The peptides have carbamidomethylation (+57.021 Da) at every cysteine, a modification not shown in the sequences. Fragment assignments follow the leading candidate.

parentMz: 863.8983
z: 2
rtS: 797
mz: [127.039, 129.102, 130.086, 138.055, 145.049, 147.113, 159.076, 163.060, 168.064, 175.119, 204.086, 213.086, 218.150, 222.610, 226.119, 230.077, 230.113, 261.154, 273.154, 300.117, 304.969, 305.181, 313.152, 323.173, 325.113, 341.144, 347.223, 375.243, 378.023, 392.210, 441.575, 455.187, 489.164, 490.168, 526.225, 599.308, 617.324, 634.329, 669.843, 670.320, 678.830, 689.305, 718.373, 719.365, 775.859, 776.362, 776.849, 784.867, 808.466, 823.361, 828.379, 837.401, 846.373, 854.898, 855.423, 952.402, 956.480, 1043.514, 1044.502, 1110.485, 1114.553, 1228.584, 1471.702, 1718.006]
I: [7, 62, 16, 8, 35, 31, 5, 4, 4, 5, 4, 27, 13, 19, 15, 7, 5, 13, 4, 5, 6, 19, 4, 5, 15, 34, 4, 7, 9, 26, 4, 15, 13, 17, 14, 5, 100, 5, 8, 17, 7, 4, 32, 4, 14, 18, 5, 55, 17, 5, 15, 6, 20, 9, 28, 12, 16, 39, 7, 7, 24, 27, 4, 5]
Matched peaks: 147.113 is y1 +K, 218.150 is y2 +A, 305.181 is y3 +S, 392.210 is y4 +S, 617.324 is y6 +PQ, 718.373 is y7 +T, 855.423 is y8 +H, 956.480 is y9 +T, 1043.514 is y10 +S, 1114.553 is y11 +A, 1228.584 is y12 +N, 678.830 is y13^2+ +Q, 784.867 is y15^2+ +PD, 828.379 is y16^2+ +S, 159.076 is b2 +AS, 1110.485 is b11, 129.102 is y1-H2O, 130.086 is y1-NH3, 599.308 is y6-H2O, 670.320 is y13-NH3^2+, 775.859 is y15-H2O^2+, 776.362 is y15-NH3^2+, 854.898 is prec-H2O^2+, 213.086 is int. PD, 226.119 is int. PQ, 300.117 is int. SPD, 313.152 is int. PQS, 341.144 is int. PDQ, 455.187 is int. PDQN, 526.225 is int. PDQNA
Best hit: ASPDQNASTHTPQSSAK
Conf.: 0.99
Modified residues: none
Chemical formula: C69H111N23O29
Theoretical neutral mass: 1725.7918 Da
Precursor mass error: -5.6 ppm
Intensity explained: 70%
Cleavages seen: 14 of 16
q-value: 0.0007
From protein: Clathrin interactor 1 (Clint1, Q99KN9)
Position in protein: 306-322
Taxon: Mus musculus
Residues the ladder does not order: P3-D4, P12-Q13

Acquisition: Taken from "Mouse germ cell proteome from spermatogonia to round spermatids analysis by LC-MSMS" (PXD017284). Species: Mus musculus. Sample details: material: male germ cells; time: round spermatids; fraction: fraction 1. Cleavage enzyme: trypsin. Fragmentation: HCD; instrument: Q Exactive HF.